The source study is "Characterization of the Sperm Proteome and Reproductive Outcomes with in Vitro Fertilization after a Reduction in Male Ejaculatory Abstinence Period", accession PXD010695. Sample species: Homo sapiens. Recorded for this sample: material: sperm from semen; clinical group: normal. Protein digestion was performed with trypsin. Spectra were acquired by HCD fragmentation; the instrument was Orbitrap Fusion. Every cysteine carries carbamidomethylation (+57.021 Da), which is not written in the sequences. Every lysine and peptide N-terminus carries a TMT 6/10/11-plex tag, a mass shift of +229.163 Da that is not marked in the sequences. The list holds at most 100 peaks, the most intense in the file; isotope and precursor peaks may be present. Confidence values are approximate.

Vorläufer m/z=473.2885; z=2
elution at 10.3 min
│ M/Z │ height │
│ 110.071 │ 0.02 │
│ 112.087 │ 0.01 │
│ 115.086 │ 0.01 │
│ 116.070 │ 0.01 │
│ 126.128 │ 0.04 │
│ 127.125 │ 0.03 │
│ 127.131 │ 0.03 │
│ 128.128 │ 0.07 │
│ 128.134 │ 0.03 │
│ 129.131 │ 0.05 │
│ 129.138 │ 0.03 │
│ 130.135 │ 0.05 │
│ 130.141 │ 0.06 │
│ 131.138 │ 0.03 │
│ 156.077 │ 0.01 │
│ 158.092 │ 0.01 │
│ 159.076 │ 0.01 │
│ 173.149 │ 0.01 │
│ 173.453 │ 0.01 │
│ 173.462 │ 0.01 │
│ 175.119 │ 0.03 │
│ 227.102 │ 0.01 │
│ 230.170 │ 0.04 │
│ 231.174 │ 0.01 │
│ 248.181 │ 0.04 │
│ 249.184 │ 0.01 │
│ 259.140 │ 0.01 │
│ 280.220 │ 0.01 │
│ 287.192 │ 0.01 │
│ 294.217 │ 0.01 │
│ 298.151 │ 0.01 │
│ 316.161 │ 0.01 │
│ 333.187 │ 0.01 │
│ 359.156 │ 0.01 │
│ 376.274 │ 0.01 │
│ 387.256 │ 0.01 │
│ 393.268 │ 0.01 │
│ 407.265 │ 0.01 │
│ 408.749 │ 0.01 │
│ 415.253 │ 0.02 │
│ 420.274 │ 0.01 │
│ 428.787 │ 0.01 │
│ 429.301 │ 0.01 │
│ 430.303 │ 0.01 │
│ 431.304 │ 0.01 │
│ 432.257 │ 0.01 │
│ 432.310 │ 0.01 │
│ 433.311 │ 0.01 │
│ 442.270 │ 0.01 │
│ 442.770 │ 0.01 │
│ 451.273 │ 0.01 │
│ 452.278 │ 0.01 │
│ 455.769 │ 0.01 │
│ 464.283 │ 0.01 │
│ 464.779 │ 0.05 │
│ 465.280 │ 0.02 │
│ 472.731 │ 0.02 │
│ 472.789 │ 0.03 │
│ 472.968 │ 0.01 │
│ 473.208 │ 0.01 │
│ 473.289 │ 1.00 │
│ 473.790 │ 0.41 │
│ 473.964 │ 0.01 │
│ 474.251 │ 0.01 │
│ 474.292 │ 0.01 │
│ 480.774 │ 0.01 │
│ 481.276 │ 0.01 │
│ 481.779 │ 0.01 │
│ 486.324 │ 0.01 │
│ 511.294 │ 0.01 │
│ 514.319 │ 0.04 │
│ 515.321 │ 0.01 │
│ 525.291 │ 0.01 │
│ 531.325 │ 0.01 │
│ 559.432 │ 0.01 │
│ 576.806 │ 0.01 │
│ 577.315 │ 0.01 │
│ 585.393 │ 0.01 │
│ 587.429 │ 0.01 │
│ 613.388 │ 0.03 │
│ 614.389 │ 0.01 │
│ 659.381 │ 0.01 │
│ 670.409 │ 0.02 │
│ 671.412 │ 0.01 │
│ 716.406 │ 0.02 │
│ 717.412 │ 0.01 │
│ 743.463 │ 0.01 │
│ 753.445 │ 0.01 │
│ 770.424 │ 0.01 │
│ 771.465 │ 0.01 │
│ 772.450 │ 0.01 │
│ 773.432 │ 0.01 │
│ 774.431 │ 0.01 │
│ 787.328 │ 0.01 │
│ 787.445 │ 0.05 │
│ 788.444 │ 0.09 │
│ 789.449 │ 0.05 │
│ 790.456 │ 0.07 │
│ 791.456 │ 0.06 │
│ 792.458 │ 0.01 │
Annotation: 112.087 Imm-R-NH3; 126.128 tag reporter; 127.125 tag reporter; 127.131 tag reporter; 128.128 tag reporter; 128.134 tag reporter; 129.131 tag reporter; 129.138 tag reporter; 130.135 tag reporter; 130.141 tag reporter; 131.138 tag reporter; 158.092 y(1)-NH3+; 175.119 y(1)+; 230.170 cleaved tag; 231.174 cleaved tag M+1; 259.140 y(2)-NH3+; 287.192 b(1)+; 316.161 y(3)-NH3+; 333.187 y(3)+; 387.256 a(2)+; 415.253 b(2)+; 432.257 y(4)+; 464.283 precursor-H2O++; 464.779 precursor-NH3++; 465.280 precursor-NH3++ M+1; 473.289 precursor++; 473.790 precursor++ M+1; 474.292 precursor++ M+2; 486.324 a(3)+; 514.319 b(3)+; 515.321 b(3)+ M+1; 531.325 y(5)+; 585.393 a(4)+; 613.388 b(4)+; 614.389 b(4)+ M+1; 659.381 y(6)+; 670.409 b(5)+; 671.412 b(5)+ M+1; 753.445 b(6)-H2O+
Candidates, best first: {"GQVVGTR": "99%"}
PTMs: only the fixed ones; Elemental formula: C37[13C]4H73N12[15N]O12; Theoretical neutral mass: 944.5606 Da; Matched intensity: 74%; Cleavages seen: 6 of 6